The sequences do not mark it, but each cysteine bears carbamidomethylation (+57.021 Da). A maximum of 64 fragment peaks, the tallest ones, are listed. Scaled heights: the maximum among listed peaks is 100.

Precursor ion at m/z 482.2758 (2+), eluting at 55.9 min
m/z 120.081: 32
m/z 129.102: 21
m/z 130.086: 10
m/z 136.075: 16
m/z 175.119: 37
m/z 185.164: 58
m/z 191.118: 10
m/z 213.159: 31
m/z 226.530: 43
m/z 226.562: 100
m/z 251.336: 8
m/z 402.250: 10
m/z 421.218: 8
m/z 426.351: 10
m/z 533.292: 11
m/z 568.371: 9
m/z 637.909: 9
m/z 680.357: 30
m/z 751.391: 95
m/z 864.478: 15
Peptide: VLAFMVQR (prob. 0.99)
Chemical formula: C44H74N12O10S
Theoretical neutral mass: 962.5372 Da
Error: -0.1 ppm
Matched intensity: 57%
Bond coverage: 6 of 7
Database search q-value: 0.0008
Observed mass: 962.537 Da
Annotated peaks:
m/z 120.081: 32 [F immonium]
m/z 129.102: 21 [?]
m/z 130.086: 10 [?]
m/z 136.075: 16 [?]
m/z 175.119: 37 [y1]
m/z 185.164: 58 [a2]
m/z 191.118: 10 [?]
m/z 213.159: 31 [b2]
m/z 226.530: 43 [?]
m/z 226.562: 100 [?]
m/z 251.336: 8 [?]
m/z 402.250: 10 [y3]
m/z 421.218: 8 [?]
m/z 426.351: 10 [?]
m/z 533.292: 11 [y4]
m/z 568.371: 9 [?]
m/z 637.909: 9 [?]
m/z 680.357: 30 [y5]
m/z 751.391: 95 [y6]
m/z 864.478: 15 [y7]

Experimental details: Sample: Fomitopsis pinicola. Proteins were cut into peptides with trypsin. Measurements were performed with Orbitrap Exploris 480 as the instrument.